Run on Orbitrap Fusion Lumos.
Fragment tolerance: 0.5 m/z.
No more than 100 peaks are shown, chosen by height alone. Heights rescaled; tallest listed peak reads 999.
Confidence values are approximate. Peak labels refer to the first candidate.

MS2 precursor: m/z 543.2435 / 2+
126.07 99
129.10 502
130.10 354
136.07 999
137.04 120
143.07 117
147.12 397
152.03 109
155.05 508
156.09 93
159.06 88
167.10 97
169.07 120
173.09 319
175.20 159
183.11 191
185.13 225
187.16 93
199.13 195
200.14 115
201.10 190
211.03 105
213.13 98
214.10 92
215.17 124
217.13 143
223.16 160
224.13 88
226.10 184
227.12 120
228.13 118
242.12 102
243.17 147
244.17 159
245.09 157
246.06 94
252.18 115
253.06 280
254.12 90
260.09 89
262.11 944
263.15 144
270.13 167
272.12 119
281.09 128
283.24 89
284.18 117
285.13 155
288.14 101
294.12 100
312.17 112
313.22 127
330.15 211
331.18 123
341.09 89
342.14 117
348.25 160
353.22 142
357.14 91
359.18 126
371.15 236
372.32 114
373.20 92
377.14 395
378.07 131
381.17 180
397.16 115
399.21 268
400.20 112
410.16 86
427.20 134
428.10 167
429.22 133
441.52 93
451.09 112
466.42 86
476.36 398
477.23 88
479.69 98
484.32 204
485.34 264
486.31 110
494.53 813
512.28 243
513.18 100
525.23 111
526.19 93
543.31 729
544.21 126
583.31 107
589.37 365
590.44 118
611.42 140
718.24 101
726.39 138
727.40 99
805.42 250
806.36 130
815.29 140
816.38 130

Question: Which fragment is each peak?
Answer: 147.12 y(1) +K; 262.11 y(2) +D; 377.14 y(3) +D; 476.36 y(4) +V; 589.37 y(5) +L; 805.42 y(7) +SE; 281.09 b(2) +S[+79.9663]L; 129.10 y(1)-H2O; 244.17 y(2)-H2O; 359.18 y(3)-H2O; 183.11 b(2)-H3PO4; 270.13 b(3)-H3PO4; 399.21 b(4)-H3PO4; 512.28 b(5)-H3PO4; 611.42 b(6)-H3PO4; 726.39 b(7)-H3PO4; 253.06 a(2); 494.53 p-H3PO4 2+; 378.07 y(3) M+1; 477.23 y(4) M+1; 513.18 b(5)-H3PO4 M+1; 590.44 y(5) M+1

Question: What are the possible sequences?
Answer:
1. S[+79.9663]LSELVDDK - 95%

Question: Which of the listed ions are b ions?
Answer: b2.

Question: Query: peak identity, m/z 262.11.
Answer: For m/z 262.11, the assignment is y(2): the last 2 residues (DK), charge 1+.

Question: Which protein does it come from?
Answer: PH and SEC7 domain-containing protein 2 (Psd2, Q6P1I6), residues 473 to 481.